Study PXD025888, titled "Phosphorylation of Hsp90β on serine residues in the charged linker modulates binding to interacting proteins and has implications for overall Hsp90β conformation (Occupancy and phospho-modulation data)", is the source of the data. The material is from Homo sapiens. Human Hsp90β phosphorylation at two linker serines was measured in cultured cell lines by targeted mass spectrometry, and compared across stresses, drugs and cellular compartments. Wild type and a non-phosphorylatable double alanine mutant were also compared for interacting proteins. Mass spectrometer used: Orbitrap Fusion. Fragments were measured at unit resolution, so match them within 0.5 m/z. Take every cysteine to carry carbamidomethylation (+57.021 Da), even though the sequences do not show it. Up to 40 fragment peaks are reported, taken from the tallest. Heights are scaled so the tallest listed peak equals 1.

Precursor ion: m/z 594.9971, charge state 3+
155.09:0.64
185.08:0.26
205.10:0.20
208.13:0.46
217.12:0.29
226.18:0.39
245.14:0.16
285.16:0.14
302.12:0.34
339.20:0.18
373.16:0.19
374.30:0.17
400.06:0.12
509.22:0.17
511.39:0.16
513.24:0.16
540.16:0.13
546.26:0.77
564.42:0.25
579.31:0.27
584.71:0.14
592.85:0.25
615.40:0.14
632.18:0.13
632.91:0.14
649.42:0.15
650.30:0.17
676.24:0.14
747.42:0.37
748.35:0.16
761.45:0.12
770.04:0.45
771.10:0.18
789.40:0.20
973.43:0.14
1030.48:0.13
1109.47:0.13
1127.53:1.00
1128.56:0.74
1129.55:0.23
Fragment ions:
155.09  y1
208.13  y2-H2O
217.12  a2
226.18  y2
245.14  b2
302.12  b3
339.20  y3
546.26  y15 3+
564.42  y10 2+
584.71  b11 2+
615.40  y5
632.18  y11 2+
770.04  y14 2+
973.43  y8
1030.48  y9
1127.53  y10
1128.56  y10 isotope
Best match: FPGFAK(+8.01)PGTEQYLLAK(+8.01)
Estimated probability: 99%
Mods: a heavy SILAC label on K6 and a heavy SILAC label on K16 | Chemical formula: C73[13C]12H127N15[15N]4O22 | Calculated mass: 1781.9687 Da | Precursor mass error: +0.4 ppm | Intensity explained: 60% | Protein's organism: Homo sapiens